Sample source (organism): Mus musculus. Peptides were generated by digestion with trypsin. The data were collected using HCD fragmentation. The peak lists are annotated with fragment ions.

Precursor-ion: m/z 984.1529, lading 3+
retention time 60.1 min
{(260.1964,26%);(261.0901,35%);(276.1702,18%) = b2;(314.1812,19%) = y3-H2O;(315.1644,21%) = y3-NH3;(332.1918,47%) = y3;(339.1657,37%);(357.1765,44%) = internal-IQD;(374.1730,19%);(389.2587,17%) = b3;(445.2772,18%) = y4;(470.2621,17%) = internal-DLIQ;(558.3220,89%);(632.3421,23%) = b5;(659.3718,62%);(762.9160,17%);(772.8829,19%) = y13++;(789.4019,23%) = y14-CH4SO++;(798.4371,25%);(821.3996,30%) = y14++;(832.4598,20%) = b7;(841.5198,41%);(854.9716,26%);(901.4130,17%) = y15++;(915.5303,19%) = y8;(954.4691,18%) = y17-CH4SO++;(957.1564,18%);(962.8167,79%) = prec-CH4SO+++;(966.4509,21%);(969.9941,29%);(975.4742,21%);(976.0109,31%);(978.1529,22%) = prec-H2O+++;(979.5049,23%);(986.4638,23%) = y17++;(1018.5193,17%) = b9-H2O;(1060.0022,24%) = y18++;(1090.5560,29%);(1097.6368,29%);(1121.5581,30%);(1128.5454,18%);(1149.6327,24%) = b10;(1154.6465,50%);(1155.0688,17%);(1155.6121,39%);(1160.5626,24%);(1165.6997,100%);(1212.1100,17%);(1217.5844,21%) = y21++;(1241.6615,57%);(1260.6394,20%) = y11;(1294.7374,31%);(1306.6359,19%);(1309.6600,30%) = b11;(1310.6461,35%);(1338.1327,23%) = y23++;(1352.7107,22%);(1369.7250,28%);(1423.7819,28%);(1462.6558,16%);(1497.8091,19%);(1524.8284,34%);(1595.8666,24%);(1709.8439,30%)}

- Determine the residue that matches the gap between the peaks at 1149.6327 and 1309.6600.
  A gap of 160.0273 fits cysteine (C) with carbamidomethylation, residue mass 160.0306.

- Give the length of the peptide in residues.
  A total of 25 residues.

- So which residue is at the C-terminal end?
  Lysine, written K.

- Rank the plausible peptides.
  KFIQDSIFGLC(cam)PHM(ox)TEDNKDLIQGK [0.99]

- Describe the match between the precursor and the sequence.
  theoretical_mz=984.1528; error=+0.1 ppm.

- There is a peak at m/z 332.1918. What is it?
  You are looking at y3 at m/z 332.1918, which corresponds to the last 3 residues (QGK), charge 1+.